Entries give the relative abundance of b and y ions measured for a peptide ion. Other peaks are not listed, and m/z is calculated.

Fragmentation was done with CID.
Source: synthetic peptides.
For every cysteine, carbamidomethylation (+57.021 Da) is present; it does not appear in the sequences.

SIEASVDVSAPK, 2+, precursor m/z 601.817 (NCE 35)
```
    (1002.510, 1000) y(10)
    (802.430, 635) y(8)
    (616.330, 538) y(6)
    (873.468, 526) y(9)
    (315.203, 462) y(3)
    (501.759, 426) y(10)++
    (715.398, 372) y(7)
    (888.431, 341) b(9)
    (402.235, 317) y(4)
    (244.166, 284) y(2)
    (201.123, 219) b(2)
    (401.203, 215) b(4)
    (330.166, 167) b(3)
    (488.235, 138) b(5)
    (959.468, 118) b(10)
    (801.399, 112) b(8)
    (587.304, 100) b(6)
    (702.330, 72) b(7)
    (558.301, 9) y(11)++
    (1056.521, 9) b(11)
    (358.203, 2) y(7)++
    (437.237, 1) y(9)++
```

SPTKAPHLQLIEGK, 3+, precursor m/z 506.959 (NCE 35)
```
    (658.372, 1000) b(12)++
    (667.893, 326) y(12)++
    (204.134, 321) y(2)
    (687.404, 261) y(6)
    (553.322, 230) y(10)++
    (617.369, 190) y(11)++
    (800.488, 172) y(7)
    (559.345, 161) y(5)
    (537.309, 146) b(10)++
    (469.277, 143) y(8)++
    (446.261, 115) y(4)
    (593.851, 110) b(11)++
    (360.195, 109) b(7)++
    (719.383, 105) b(7)
    (400.747, 101) y(7)++
    (416.737, 83) b(8)++
    (480.767, 77) b(9)++
    (185.092, 67) b(2)
    (517.803, 64) y(9)++
    (485.272, 50) b(5)
    (1034.599, 47) y(9)
    (716.420, 37) y(13)++
    (414.235, 33) b(4)
    (832.468, 31) b(8)
    (333.177, 26) y(3)
    (1105.636, 21) y(10)
    (286.140, 18) b(3)
    (960.526, 9) b(9)
    (243.140, 7) b(5)++
    (937.547, 6) y(8)
    (1073.610, 5) b(10)
    (582.325, 4) b(6)
    (344.205, 4) y(6)++
    (280.176, 4) y(5)++
    (147.113, 4) y(1)
    (223.634, 3) y(4)++
    (167.092, 2) y(3)++
    (291.666, 2) b(6)++
    (1186.694, 1) b(11)
```

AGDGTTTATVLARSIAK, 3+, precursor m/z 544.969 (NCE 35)
```
    (752.920, 1000) y(15)++
    (743.897, 968) b(16)++
    (781.431, 648) y(16)++
    (695.407, 606) y(14)++
    (616.372, 588) y(12)++
    (666.896, 252) y(13)++
    (565.848, 170) y(11)++
    (244.093, 110) b(3)
    (402.162, 70) b(5)
    (301.114, 39) b(4)
    (503.210, 38) b(6)
    (479.806, 32) y(9)++
    (758.488, 23) y(7)
    (604.257, 21) b(7)
    (645.404, 20) y(6)
    (429.282, 18) y(8)++
    (608.320, 16) b(13)++
    (574.367, 15) y(5)
    (379.748, 14) y(7)++
    (708.378, 14) b(15)++
    (418.266, 9) y(4)
    (675.294, 9) b(8)
    (323.206, 7) y(6)++
    (776.342, 6) b(9)
    (857.557, 6) y(8)
    (218.150, 5) y(2)
    (875.411, 3) b(10)
    (331.234, 3) y(3)
    (287.687, 3) y(5)++
    (958.604, 1) y(9)
    (1059.532, 1) b(12)
    (988.495, 1) b(11)
    (1302.665, 1) b(14)
    (1486.786, 1) b(16)
    (1215.633, 1) b(13)
    (166.121, 1) y(3)++
```

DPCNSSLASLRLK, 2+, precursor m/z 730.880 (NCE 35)
```
    (673.366, 1000) y(12)++
    (687.451, 130) y(6)
    (616.414, 98) y(5)
    (624.840, 73) y(11)++
    (1088.642, 42) y(10)
    (657.827, 39) b(12)++
    (529.382, 38) y(4)
    (416.298, 33) y(3)
    (974.599, 32) y(9)
    (887.567, 30) y(8)
    (601.285, 29) b(11)++
    (800.535, 28) y(7)
    (574.193, 25) b(5)
    (845.346, 24) b(8)
    (373.118, 22) b(3)
    (444.287, 17) y(8)++
    (544.825, 16) y(10)++
    (774.309, 13) b(7)
    (487.161, 12) b(4)
    (1201.563, 12) b(11)
    (1314.647, 10) b(12)
    (661.225, 10) b(6)
    (260.197, 10) y(2)
    (1045.462, 9) b(10)
    (344.229, 9) y(6)++
    (932.378, 7) b(9)
    (1248.673, 3) y(11)
```

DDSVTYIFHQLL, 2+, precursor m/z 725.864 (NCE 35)
```
    (660.317, 1000) b(11)++
    (1034.567, 348) y(8)
    (657.372, 303) y(5)
    (770.456, 244) y(6)
    (603.775, 220) b(10)++
    (1206.543, 200) b(10)
    (933.519, 189) y(7)
    (510.303, 149) y(4)
    (794.357, 131) b(7)
    (681.273, 92) b(6)
    (941.425, 83) b(8)
    (1078.484, 73) b(9)
    (518.209, 69) b(5)
    (1319.627, 52) b(11)
    (417.162, 47) b(4)
    (610.837, 40) y(10)++
    (318.093, 30) b(3)
    (1133.635, 29) y(9)
    (373.245, 23) y(3)
    (1220.667, 17) y(10)
    (467.263, 16) y(7)++
    (567.321, 15) y(9)++
    (245.186, 15) y(2)
    (231.061, 12) b(2)
    (668.351, 7) y(11)++
    (539.746, 6) b(9)++
    (517.787, 4) y(8)++
    (1335.694, 1) y(11)
```

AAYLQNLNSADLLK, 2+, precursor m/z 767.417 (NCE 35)
```
    (987.547, 1000) y(9)
    (696.380, 774) y(12)++
    (1115.605, 756) y(10)
    (760.420, 608) y(7)
    (646.377, 372) y(6)
    (873.504, 347) y(8)
    (1387.722, 330) b(13)
    (488.308, 292) y(4)
    (614.848, 285) y(11)++
    (306.145, 282) b(3)
    (1274.638, 276) b(12)
    (419.229, 246) b(4)
    (547.287, 231) b(5)
    (1161.553, 211) b(11)
    (1228.690, 197) y(11)
    (373.281, 161) y(3)
    (559.345, 153) y(5)
    (260.197, 153) y(2)
    (661.330, 138) b(6)
    (1046.526, 128) b(10)
    (558.306, 122) y(10)++
    (888.457, 109) b(8)
    (975.489, 82) b(9)
    (774.414, 80) b(7)
    (731.899, 55) y(13)++
    (1391.753, 11) y(12)
    (437.256, 9) y(8)++
    (494.277, 3) y(9)++
```

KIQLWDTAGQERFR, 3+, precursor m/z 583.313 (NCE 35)
```
    (810.418, 1000) y(13)++
    (753.876, 777) y(12)++
    (482.752, 667) y(8)++
    (689.847, 309) y(11)++
    (633.305, 220) y(10)++
    (784.435, 130) b(6)
    (540.265, 103) y(9)++
    (242.168, 37) b(4)++
    (242.186, 37) b(2)
    (239.648, 34) y(3)++
    (669.408, 32) b(5)
    (964.496, 22) y(8)
    (787.410, 22) b(13)++
    (478.288, 22) y(3)
    (432.228, 16) y(7)++
    (322.187, 14) y(2)
    (607.331, 14) y(4)
    (792.411, 13) y(6)
    (370.245, 12) b(3)
    (885.483, 12) b(7)
    (396.709, 10) y(6)++
    (175.119, 10) y(1)
    (1270.643, 10) b(11)
    (713.875, 8) b(12)++
    (735.390, 7) y(5)
    (304.169, 5) y(4)++
    (335.208, 5) b(5)++
    (507.274, 5) b(9)++
    (368.198, 5) y(5)++
    (1079.523, 4) y(9)
    (956.520, 3) b(8)
    (635.825, 3) b(11)++
    (443.245, 2) b(7)++
    (863.448, 2) y(7)
    (1141.600, 2) b(10)
    (1013.541, 1) b(9)
    (185.626, 1) b(3)++
```

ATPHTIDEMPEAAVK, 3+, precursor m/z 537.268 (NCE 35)
```
    (614.351, 1000) y(6)
    (719.356, 887) y(13)++
    (307.679, 493) y(6)++
    (498.726, 331) b(9)++
    (865.405, 139) b(8)
    (996.445, 132) b(9)
    (433.206, 81) b(8)++
    (373.199, 53) y(7)++
    (745.391, 50) y(7)
    (173.092, 41) b(2)
    (517.298, 40) y(5)
    (732.345, 37) b(14)++
    (495.234, 31) y(9)++
    (368.685, 29) b(7)++
    (388.255, 28) y(4)
    (736.362, 25) b(7)
    (874.434, 24) y(8)
    (989.461, 20) y(9)
    (621.336, 20) b(6)
    (682.811, 19) b(13)++
    (647.293, 11) b(12)++
    (547.253, 10) b(10)++
    (437.721, 10) y(8)++
    (602.300, 10) y(11)++
    (246.181, 9) y(2)
    (508.251, 7) b(5)
    (317.218, 7) y(3)
    (611.774, 7) b(11)++
    (407.204, 6) b(4)
    (769.880, 6) y(14)++
    (311.171, 5) b(6)++
    (670.829, 5) y(12)++
    (270.145, 2) b(3)
    (1203.593, 1) y(11)
    (259.153, 1) y(5)++
    (204.106, 1) b(4)++
    (159.113, 1) y(3)++
```